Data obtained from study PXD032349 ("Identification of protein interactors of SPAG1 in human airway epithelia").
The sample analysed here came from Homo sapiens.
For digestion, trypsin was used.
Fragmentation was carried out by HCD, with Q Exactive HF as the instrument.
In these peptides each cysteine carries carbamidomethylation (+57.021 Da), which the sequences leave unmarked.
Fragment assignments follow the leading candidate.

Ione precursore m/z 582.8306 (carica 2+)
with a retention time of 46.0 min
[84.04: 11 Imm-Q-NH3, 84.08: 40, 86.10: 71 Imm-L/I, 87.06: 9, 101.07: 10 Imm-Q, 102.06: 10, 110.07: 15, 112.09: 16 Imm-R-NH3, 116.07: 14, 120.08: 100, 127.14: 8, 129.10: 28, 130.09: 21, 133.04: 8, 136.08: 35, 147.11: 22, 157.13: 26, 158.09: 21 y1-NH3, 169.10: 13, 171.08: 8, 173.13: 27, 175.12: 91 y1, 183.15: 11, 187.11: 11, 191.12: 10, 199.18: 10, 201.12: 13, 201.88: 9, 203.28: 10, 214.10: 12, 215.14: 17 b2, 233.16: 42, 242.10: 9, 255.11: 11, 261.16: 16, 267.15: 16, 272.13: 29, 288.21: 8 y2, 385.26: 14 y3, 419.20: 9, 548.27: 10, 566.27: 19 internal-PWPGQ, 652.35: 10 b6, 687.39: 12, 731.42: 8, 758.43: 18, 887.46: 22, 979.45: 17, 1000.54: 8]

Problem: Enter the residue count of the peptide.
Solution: 10 residues.

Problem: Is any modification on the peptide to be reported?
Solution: No, none.

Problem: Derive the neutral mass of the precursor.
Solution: 1163.647 Da, the result of (m/z minus 1.00728) times 2.

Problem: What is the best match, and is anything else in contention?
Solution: TLPWPGQPIR
Confidence: 0.98

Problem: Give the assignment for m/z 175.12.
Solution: For m/z 175.12, the assignment is y1: the last residue (R), charge 1+.

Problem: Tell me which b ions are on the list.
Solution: b2 and b6.

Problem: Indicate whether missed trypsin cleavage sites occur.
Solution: None present.